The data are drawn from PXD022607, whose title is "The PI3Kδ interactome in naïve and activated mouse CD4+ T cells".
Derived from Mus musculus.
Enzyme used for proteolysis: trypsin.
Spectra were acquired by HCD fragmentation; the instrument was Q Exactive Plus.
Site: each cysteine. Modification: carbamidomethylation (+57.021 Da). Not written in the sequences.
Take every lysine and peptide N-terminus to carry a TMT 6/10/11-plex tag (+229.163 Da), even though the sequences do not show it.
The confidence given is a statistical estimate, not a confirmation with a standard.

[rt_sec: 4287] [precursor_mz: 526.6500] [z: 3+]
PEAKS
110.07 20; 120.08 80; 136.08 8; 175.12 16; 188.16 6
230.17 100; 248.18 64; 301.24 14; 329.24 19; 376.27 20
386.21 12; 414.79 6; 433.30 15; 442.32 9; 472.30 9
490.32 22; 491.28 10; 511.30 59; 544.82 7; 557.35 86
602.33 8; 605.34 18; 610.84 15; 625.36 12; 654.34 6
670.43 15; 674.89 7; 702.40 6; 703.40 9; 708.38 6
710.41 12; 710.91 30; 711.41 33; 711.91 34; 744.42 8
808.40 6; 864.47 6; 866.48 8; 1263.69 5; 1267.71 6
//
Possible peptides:
  VLDIFRDNK (confidence 0.99)
Modifications: only the fixed ones
Bonds covered: 7 of 8
From protein: Deoxynucleoside triphosphate triphosphohydrolase SAMHD1 (Samhd1, Q60710)
Protein positions: 96-104
Taxon: Mus musculus
Order taken from the database: F5-R6
Annotation: 120.08 [imm F]; 230.17 [intact tag]; 301.24 [a1]; 329.24 [b1]; 376.27 [y1]; 442.32 [b2]; 490.32 [y2]; 511.30 [y6++]; 544.82 [b7++]; 557.35 [b3]; 605.34 [y3]; 625.36 [y8++]; 670.43 [b4]; 744.42 [y4-NH3]